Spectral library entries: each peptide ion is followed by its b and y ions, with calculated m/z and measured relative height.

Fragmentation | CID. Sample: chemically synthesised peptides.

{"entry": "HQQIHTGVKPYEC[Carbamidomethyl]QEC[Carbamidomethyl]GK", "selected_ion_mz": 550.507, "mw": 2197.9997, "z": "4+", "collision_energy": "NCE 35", "mzs": [204.1343, 249.1295, 266.1248, 301.1595, 322.6668, 364.1649, 373.1906, 376.2087, 391.1520, 394.1833, 401.7014, 430.5632, 433.5216, 451.2356, 455.6733, 466.5445, 473.5774, 485.5516, 493.2075, 507.2674, 515.2831, 519.2342, 526.9209, 537.2050, 563.8094, 564.9205, 569.6071, 585.7313, 602.6152, 612.6213, 621.2661, 644.3263, 645.3411, 649.7788, 665.9648, 684.9720, 687.9875, 699.3130, 709.8624, 727.8238, 745.3740, 778.3476, 781.2968, 789.8777, 846.8771, 853.9070, 901.4639, 903.4191, 910.3394, 918.4283, 1073.4027, 1170.4554], "intensities": [45, 57, 80, 11, 261, 261, 170, 102, 102, 91, 34, 80, 11, 80, 34, 23, 216, 125, 261, 364, 261, 125, 216, 830, 80, 114, 91, 136, 68, 114, 159, 91, 114, 80, 57, 239, 193, 68, 45, 409, 23, 1000, 375, 23, 80, 34, 45, 11, 182, 57, 23, 148], "ion": ["y2+", "b6+++", "b2+", "b8+++", "b5++", "y3+", "b6++", "b10+++", "y6++", "b3+", "b7++", "b11+++", "y10+++", "b8++", "y7++", "y11+++", "b12+++", "y12+++", "y4+", "b4+", "b9++", "y13+++", "b13+++", "y8++", "b10++", "y14+++", "b14+++", "y9++", "y15+++", "b15+++", "y5+", "b5+", "b11++", "y10++", "b16+++", "b17+++", "y17+++", "y11++", "b12++", "y12++", "b6+", "y13++", "y6+", "b13++", "y14++", "b14++", "b8+", "y15++", "y7+", "b15++", "y8+", "y9+"]}

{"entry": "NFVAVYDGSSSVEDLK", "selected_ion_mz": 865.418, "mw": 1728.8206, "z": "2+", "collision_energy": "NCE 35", "mzs": [260.1969, 262.1186, 361.1870, 375.2238, 432.2242, 504.2664, 531.2925, 603.3348, 649.8091, 685.3277, 690.3668, 694.3559, 734.8619, 777.3989, 809.3828, 921.4524, 953.4363, 1036.4794, 1040.4684, 1127.5004, 1199.5426, 1226.5688, 1298.6111, 1355.6113, 1369.6482, 1468.7166, 1470.6383, 1583.7224], "intensities": [20, 40, 230, 60, 200, 160, 250, 70, 40, 10, 190, 120, 130, 220, 150, 390, 90, 470, 50, 20, 1000, 50, 320, 80, 440, 100, 60, 110], "ion": ["y2+", "b2+", "b3+", "y3+", "b4+", "y4+", "b5+", "y5+", "y12++", "y13++", "y6+", "b6+", "y14++", "y7+", "b7+", "y9+", "b9+", "y10+", "b10+", "b11+", "y11+", "b12+", "y12+", "b13+", "y13+", "y14+", "b14+", "b15+"]}

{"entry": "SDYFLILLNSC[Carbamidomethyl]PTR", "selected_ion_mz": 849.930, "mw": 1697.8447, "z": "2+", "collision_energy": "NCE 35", "mzs": [276.1666, 366.1296, 373.2194, 424.2082, 513.1980, 533.2501, 537.2922, 620.2820, 626.2820, 667.3685, 734.3250, 739.3661, 748.9001, 852.4502, 960.4931, 965.5342, 1073.5771, 1079.5771, 1166.6093, 1186.6613, 1326.6399, 1333.7296, 1524.7402], "intensities": [10, 30, 480, 30, 50, 850, 50, 370, 210, 20, 1000, 520, 40, 40, 630, 850, 240, 170, 690, 100, 320, 20, 100], "ion": ["y2+", "b3+", "y3+", "y7++", "b4+", "y4+", "y9++", "y5+", "b5+", "y11++", "y6+", "b6+", "y12++", "b7+", "y8+", "b8+", "y9+", "b9+", "b10+", "y10+", "b11+", "y11+", "b13+"]}

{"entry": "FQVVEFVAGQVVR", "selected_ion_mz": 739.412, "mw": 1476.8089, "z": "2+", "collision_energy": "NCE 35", "mzs": [274.1874, 276.1343, 373.2558, 375.2027, 474.2711, 501.3144, 502.7798, 558.3358, 601.8482, 603.3137, 629.3729, 665.8775, 728.4413, 750.3821, 849.4505, 875.5098, 920.4876, 977.5091, 1004.5524, 1103.6207, 1105.5676, 1202.6892, 1204.6361, 1303.7045], "intensities": [100, 210, 120, 200, 100, 170, 40, 1000, 20, 160, 610, 20, 160, 90, 300, 400, 550, 120, 460, 380, 140, 320, 190, 200], "ion": ["y2+", "b2+", "y3+", "b3+", "b4+", "y4+", "y9++", "y5+", "y11++", "b5+", "y6+", "y12++", "y7+", "b6+", "b7+", "y8+", "b8+", "b9+", "y9+", "y10+", "b10+", "y11+", "b11+", "b12+"]}

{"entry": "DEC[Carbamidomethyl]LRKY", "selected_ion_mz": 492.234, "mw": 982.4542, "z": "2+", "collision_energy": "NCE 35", "mzs": [182.0812, 245.0768, 290.1843, 310.1761, 370.1996, 401.6974, 405.1075, 434.7209, 466.2773, 518.1915, 579.3613, 674.2927, 739.3920, 802.3876], "intensities": [100, 110, 10, 70, 700, 60, 120, 1000, 190, 10, 200, 140, 310, 150], "ion": ["y1+", "b2+", "y4++", "y2+", "y5++", "b6++", "b3+", "y6++", "y3+", "b4+", "y4+", "b5+", "y5+", "b6+"]}

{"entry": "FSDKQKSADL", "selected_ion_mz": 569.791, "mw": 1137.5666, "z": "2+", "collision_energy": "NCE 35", "mzs": [235.1077, 247.1288, 318.1660, 331.1794, 350.1347, 367.6952, 395.2269, 405.1980, 411.2112, 446.7298, 452.7404, 478.2296, 496.2564, 504.2433, 533.2930, 606.2882, 661.3515, 734.3832, 789.4465, 821.4152, 892.4523, 904.4734, 991.5055, 1007.4792], "intensities": [70, 90, 10, 10, 50, 10, 100, 30, 20, 130, 130, 120, 310, 1000, 140, 130, 120, 150, 120, 40, 100, 120, 30, 20], "ion": ["b2+", "y2+", "y3+", "y6++", "b3+", "b6++", "y7++", "y4+", "b7++", "b8++", "y8++", "b4+", "y9++", "b9++", "y5+", "b5+", "y6+", "b6+", "y7+", "b7+", "b8+", "y8+", "y9+", "b9+"]}